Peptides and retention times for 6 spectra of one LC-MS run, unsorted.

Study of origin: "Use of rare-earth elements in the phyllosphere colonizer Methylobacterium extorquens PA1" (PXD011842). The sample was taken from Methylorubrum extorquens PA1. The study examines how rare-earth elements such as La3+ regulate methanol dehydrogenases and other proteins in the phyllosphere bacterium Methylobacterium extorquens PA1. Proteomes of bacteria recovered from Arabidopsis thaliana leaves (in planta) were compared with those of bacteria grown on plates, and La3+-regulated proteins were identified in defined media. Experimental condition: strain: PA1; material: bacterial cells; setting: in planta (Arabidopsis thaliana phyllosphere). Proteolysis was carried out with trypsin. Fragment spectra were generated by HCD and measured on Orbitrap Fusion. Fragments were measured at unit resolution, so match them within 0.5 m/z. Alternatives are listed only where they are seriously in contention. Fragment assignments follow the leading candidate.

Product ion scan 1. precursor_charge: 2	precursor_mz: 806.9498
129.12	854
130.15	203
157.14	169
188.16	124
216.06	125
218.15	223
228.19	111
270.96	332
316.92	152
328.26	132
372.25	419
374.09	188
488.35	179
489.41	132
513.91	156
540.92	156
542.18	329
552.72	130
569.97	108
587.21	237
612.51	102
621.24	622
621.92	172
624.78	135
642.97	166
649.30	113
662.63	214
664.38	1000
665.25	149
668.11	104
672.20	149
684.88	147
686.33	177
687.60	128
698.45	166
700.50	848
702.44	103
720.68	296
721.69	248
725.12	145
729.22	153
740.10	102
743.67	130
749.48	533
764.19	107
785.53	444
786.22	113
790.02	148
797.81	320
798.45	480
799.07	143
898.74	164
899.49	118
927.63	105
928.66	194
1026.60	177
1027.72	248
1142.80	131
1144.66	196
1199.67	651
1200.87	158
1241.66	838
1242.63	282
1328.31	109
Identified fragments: [(218.15, "y(2) +AK"), (374.09, "y(4) +GV"), (488.35, "y(5) +N"), (587.21, "y(6) +V"), (686.33, "y(7) +V"), (785.53, "y(8) +V"), (898.74, "y(9) +L"), (1027.72, "y(10) +E"), (1142.80, "y(11) +D"), (1199.67, "y(12) +G"), (664.38, "y(13)^2+ +K"), (749.48, "y(15)^2+ +GL"), (927.63, "b(9)"), (1026.60, "b(10) +V"), (129.12, "y(1)-H2O"), (698.45, "b(7)-NH3 or b(14)^2+"), (797.81, "prec-H2O^2+")]
Suggested sequence: DGLKGDELVVVNGVAK
Assignment confidence: very strong, 99%
Competing matches: none found
RT (min): 55.0

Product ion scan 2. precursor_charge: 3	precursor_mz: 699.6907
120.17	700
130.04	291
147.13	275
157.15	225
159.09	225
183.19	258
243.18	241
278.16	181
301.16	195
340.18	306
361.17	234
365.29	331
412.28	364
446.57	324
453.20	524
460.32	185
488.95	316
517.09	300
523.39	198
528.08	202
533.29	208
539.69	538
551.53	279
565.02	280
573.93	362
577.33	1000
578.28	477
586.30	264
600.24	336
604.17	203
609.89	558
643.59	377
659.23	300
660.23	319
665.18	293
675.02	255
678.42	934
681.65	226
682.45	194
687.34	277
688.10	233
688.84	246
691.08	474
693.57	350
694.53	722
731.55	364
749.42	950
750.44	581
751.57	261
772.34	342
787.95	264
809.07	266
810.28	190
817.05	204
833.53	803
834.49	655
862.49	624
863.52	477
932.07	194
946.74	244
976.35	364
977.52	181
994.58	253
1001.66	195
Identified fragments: [(147.13, "y(1) +K"), (365.29, "y(3) +FA"), (183.19, "y(3)^2+"), (577.33, "y(5) +PD"), (678.42, "y(6) +T"), (749.42, "y(7) +A"), (862.49, "y(8) +I"), (361.17, "b(3) +GFR"), (586.30, "b(5) +PQ"), (772.34, "b(6) +W"), (460.32, "b(7)^2+ +F"), (488.95, "b(8)^2+ +G"), (539.69, "b(9)^2+ +T"), (675.02, "b(12)^2+ +SAI"), (976.35, "b(18)^2+"), (120.17, "F immonium"), (159.09, "W immonium"), (578.28, "y(5) isotope"), (750.44, "y(7) isotope")]
Suggested sequence: GFRPQWFGTSAIATPDFAK
Assignment confidence: very strong, 99%
Competing matches: none found
RT (min): 75.8

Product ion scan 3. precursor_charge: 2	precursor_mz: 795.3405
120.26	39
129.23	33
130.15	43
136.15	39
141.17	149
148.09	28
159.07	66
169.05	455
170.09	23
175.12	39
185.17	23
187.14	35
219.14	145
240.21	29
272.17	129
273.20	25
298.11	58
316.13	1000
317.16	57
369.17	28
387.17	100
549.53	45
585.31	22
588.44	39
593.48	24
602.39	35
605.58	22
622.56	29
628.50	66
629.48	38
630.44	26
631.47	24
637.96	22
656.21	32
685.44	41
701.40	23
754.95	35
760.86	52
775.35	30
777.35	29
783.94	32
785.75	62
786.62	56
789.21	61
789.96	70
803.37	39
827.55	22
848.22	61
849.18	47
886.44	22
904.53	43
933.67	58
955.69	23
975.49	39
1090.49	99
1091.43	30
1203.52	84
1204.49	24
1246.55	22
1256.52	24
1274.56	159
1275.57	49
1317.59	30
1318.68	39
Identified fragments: [(148.09, "y(1) +E"), (219.14, "y(2) +A"), (316.13, "y(3) +P"), (387.17, "y(4) +A"), (656.21, "b(5)"), (803.37, "b(6) +F"), (975.49, "b(8) +TA"), (1090.49, "b(9) +D"), (1203.52, "b(10) +L"), (1274.56, "b(11) +A"), (130.15, "y(1)-H2O"), (298.11, "y(3)-H2O"), (369.17, "y(4)-H2O"), (886.44, "b(7)-H2O"), (1256.52, "b(11)-H2O"), (775.35, "a(6)"), (1246.55, "a(11)"), (159.07, "W immonium"), (1091.43, "b(9) isotope"), (1204.49, "b(10) isotope"), (1275.57, "b(11) isotope")]
Suggested sequence: DWC(+57.02)GHFTADLAPAE
Assignment confidence: very strong, 99%
Competing matches: none found
RT (min): 74.4

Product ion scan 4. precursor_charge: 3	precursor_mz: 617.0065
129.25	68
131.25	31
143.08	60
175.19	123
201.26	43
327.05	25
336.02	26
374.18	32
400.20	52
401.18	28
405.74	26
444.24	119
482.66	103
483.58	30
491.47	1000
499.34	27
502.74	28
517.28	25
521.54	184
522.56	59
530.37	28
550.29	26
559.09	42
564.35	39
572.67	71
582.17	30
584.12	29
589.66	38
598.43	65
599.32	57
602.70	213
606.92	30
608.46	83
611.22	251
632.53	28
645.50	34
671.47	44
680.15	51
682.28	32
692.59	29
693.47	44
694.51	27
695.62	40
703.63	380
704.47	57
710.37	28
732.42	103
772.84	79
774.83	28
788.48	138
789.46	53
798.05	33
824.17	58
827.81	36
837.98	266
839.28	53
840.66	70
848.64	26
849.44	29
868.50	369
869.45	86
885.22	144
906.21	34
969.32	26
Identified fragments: [(175.19, "y(1) +R"), (671.47, "y(6)"), (491.47, "y(9)^2+ +PGR"), (703.63, "y(13)^2+"), (521.54, "y(14)^3+ +R"), (444.24, "b(4)"), (868.50, "b(8)"), (788.48, "b(15)^2+"), (837.98, "b(16)^2+ +V"), (611.22, "prec-H2O^3+"), (869.45, "b(8) isotope")]
Suggested sequence: SAERPTPEPGRGQVLVR
Assignment confidence: very strong, 99%
Competing matches: none found
RT (min): 24.0

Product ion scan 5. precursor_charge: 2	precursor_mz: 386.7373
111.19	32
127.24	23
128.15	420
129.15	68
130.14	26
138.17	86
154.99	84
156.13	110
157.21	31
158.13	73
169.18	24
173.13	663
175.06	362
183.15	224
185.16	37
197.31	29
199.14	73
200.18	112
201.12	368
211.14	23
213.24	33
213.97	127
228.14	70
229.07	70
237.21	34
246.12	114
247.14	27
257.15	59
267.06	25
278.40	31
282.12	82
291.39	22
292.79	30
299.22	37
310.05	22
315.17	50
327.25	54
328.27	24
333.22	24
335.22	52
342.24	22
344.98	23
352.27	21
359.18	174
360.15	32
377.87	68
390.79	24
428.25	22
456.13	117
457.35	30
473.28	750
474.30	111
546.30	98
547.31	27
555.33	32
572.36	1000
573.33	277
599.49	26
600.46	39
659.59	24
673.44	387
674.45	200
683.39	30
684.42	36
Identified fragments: [(175.06, "y(1) +R"), (246.12, "y(2) +A"), (359.18, "y(3) +I"), (473.28, "y(4) +N"), (572.36, "y(5) +V"), (673.44, "y(6) +T"), (201.12, "b(2) +VT"), (158.13, "y(1)-NH3"), (228.14, "y(2)-H2O"), (342.24, "y(3)-NH3"), (555.33, "y(5)-NH3"), (183.15, "b(2)-H2O"), (282.12, "b(3)-H2O"), (173.13, "a(2)"), (360.15, "y(3) isotope"), (474.30, "y(4) isotope"), (573.33, "y(5) isotope"), (674.45, "y(6) isotope")]
Suggested sequence: VTVNIAR
Assignment confidence: very strong, 99%
Competing matches: none found
RT (min): 27.3

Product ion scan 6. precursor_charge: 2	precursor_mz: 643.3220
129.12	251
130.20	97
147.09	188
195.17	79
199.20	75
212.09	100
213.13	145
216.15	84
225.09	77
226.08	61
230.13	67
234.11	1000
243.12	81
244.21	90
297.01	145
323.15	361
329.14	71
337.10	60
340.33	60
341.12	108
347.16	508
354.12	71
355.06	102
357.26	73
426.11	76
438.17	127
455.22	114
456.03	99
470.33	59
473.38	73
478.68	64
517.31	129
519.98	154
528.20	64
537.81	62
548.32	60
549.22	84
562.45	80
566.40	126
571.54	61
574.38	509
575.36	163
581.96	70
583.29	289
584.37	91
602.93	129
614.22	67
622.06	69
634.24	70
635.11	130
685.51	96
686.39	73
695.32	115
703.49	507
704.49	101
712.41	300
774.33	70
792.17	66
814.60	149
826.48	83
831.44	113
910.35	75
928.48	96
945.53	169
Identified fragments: [(147.09, "y(1) +K"), (234.11, "y(2) +S"), (347.16, "y(3) +I"), (517.31, "y(5) +GI"), (574.38, "y(6) +G"), (703.49, "y(7) +E"), (831.44, "y(8) +Q"), (945.53, "y(9) +N"), (473.38, "y(9)^2+"), (213.13, "b(2) +(-17.03)-QT"), (341.12, "b(3) +Q"), (455.22, "b(4) +N"), (583.29, "b(5) +Q"), (712.41, "b(6) +E"), (826.48, "b(8) +GG"), (129.12, "y(1)-H2O"), (216.15, "y(2)-H2O"), (329.14, "y(3)-H2O"), (928.48, "y(9)-NH3"), (195.17, "b(2)-H2O"), (323.15, "b(3)-H2O"), (438.17, "b(4)-NH3"), (695.32, "b(6)-NH3"), (575.36, "y(6) isotope"), (584.37, "b(5) isotope"), (704.49, "y(7) isotope")]
Suggested sequence: (-17.03)-QTQNQEGGIISK
Assignment confidence: very strong, 99%
Competing matches: none found
RT (min): 38.2